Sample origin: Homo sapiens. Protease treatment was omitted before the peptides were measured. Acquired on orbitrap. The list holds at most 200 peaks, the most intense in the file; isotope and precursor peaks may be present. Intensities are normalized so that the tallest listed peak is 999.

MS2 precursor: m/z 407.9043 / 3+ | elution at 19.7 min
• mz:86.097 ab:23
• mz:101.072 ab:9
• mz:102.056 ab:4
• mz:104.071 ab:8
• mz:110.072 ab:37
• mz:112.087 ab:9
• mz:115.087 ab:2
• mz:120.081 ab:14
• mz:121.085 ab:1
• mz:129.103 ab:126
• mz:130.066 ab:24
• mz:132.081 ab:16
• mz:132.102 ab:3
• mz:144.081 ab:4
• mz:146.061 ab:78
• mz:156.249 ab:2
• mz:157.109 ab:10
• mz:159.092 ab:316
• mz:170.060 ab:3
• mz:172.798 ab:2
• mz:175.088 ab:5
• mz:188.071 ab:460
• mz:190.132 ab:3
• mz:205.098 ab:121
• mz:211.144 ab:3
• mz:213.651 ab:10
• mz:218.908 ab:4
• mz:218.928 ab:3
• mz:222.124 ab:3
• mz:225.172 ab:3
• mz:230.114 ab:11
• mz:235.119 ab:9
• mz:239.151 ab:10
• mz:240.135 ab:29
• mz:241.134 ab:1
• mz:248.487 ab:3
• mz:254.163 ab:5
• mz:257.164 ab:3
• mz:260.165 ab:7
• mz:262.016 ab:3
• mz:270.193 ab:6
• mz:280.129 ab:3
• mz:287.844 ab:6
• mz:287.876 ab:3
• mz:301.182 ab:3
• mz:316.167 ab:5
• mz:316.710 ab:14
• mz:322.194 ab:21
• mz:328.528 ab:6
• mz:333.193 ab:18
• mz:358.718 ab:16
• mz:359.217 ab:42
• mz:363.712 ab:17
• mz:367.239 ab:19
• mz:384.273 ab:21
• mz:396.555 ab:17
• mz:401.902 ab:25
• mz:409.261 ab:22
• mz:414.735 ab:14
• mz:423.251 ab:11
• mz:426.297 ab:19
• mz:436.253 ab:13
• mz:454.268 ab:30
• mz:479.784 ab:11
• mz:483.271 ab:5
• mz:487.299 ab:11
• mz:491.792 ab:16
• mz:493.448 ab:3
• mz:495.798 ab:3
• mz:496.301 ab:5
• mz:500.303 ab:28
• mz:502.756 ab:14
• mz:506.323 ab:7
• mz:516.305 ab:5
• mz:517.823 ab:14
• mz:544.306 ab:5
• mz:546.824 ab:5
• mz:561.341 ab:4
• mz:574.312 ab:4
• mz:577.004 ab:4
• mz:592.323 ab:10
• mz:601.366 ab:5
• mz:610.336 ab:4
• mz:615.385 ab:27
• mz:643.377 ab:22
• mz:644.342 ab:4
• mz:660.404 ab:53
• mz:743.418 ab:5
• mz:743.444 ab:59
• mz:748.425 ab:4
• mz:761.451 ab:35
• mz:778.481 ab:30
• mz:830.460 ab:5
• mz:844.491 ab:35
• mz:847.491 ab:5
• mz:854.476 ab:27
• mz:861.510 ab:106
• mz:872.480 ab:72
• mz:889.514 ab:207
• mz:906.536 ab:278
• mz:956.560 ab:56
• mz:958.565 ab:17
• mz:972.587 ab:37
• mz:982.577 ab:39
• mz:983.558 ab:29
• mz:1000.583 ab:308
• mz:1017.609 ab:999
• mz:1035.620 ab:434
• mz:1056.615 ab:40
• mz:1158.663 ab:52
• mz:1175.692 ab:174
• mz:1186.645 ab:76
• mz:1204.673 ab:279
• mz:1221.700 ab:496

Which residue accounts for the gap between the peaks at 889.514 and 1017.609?
Here the gap is 128.095, a match for lysine (K) with its residue mass of 128.095.

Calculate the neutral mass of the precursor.
1220.691 Da, i.e. (m/z − 1.00728) × 3.

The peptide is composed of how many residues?
It contains 9 residues.

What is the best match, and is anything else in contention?
RLRPHTQKW - 99%

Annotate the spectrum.
m/z 86.097: immonium L/I
m/z 101.072: immonium Q
m/z 110.072: immonium H
m/z 112.087: immonium R-NH3
m/z 159.092: immonium W
m/z 205.098: y1
m/z 213.651: b3(2+)
m/z 230.114: TQ internal
m/z 235.119: PH internal
m/z 254.163: RP internal
m/z 257.164: QK internal
m/z 270.193: b2
m/z 316.167: y2-NH3
m/z 322.194: b5-NH3(2+)
m/z 333.193: y2
m/z 401.902: prec-H2O(3+)
m/z 426.297: b3
m/z 436.253: b7-H2O(2+)
m/z 500.303: b8-H2O(2+)
m/z 506.323: b4-NH3
m/z 592.323: PHTQK internal
m/z 643.377: b5-NH3
m/z 660.404: b5
m/z 743.444: b6-H2O
m/z 761.451: b6
m/z 872.480: b7-NH3
m/z 889.514: b7
m/z 1000.583: b8-NH3
m/z 1017.609: b8
m/z 1221.700: prec